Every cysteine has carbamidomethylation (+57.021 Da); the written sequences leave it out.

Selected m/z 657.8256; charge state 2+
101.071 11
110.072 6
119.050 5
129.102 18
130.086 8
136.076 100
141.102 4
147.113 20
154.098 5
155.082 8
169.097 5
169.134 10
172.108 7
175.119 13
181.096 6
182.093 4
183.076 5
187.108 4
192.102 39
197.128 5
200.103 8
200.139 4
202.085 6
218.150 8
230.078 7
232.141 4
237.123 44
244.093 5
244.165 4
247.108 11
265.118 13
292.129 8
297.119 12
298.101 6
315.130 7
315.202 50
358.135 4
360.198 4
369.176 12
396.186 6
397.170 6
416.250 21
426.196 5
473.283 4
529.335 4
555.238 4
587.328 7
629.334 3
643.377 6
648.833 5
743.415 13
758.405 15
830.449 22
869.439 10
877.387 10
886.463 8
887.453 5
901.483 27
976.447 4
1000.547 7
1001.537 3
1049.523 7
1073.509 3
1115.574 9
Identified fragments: 147.113: y(1); 218.150: y(2); 315.202: y(3); 416.250: y(4); 529.335: y(5); 643.377: y(6); 758.405: y(7); 886.463: y(8); 1049.523: y(9); 265.118: b(2); 129.102: y(1)-H2O; 130.086: y(1)-NH3; 200.139: y(2)-H2O; 869.439: y(8)-NH3; 247.108: b(2)-H2O; 237.123: a(2); 141.102: internal-PA-CO; 169.097: internal-PA; 230.078: internal-DN; 244.093: internal-QD; 292.129: internal-YQ; 358.135: internal-QDN; 101.071: immonium Q; 136.076: immonium Y
Rank 1: YTYQDNITPAK with an M+1 precursor
Conf.: 0.90
PTMs: none | Formula: C59H88N14O20 | Calculated mass: 1312.6299 Da | Share of listed intensity explained: 55% | Bond coverage: 9 of 10 | Neutral mass: 1313.637 Da (M+1 peak) | Order not fixed by the main ion series: Y1-T2

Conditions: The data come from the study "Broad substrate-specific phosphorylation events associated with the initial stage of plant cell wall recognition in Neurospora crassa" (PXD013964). The sample analysed here came from Neurospora crassa. The sample: strain: FGSC 2489; genotype: wild type; medium: Vogel's salts, pre-grown on 2% sucrose; treatment: glucomannodextrins; dose: 2 mM; time: 2 minute. Proteolytic enzyme: trypsin. Acquired on Q Exactive.